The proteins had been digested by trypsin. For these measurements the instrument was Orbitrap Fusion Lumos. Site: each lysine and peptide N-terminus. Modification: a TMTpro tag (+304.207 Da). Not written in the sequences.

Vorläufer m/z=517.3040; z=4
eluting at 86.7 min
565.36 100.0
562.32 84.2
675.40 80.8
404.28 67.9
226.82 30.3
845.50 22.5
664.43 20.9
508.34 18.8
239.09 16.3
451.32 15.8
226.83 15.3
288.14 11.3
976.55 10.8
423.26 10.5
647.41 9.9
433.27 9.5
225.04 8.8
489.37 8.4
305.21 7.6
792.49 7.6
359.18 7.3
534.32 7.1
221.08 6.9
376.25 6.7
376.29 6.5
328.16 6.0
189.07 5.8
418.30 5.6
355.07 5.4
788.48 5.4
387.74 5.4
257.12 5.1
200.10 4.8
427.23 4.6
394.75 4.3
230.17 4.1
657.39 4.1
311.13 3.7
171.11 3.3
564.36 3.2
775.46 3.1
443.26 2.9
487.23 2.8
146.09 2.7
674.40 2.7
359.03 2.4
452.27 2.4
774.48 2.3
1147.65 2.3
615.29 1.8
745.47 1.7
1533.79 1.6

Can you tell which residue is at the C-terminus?
The residue is lysine (K).

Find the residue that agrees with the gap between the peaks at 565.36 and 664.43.
Peak-to-peak difference 99.07; matches valine (V), residue mass 99.07.

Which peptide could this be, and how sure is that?
#1 AGELIGMVAQQVGGK	0.99

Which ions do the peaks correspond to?
171.11: IG internal | 189.07: GM internal | 200.10: AQ internal | 257.12: QQ internal | 288.14: GMV internal | 305.21: whole tag | 328.16: AQQ internal | 359.18: GMVA internal | 376.25: b1 | 427.23: VAQQ internal | 433.27: b2 | 451.32: y1 | 508.34: y2 | 534.32: a3 | 562.32: b3 | 565.36: y3 | 647.41: y4-NH3 | 657.39: b4-H2O | 664.43: y4 | 675.40: b4 | 775.46: y5-NH3 | 788.48: b5 | 792.49: y5 | 845.50: b6 | 976.55: b7

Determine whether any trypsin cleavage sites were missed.
None.

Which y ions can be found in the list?
y1, y2, y3, y4 and y5.

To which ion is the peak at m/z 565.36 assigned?
m/z 565.36 is assigned as y3, that is, the last 3 residues (GGK), charge 1+.

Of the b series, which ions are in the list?
b1, b2, b3, b4, b5, b6 and b7.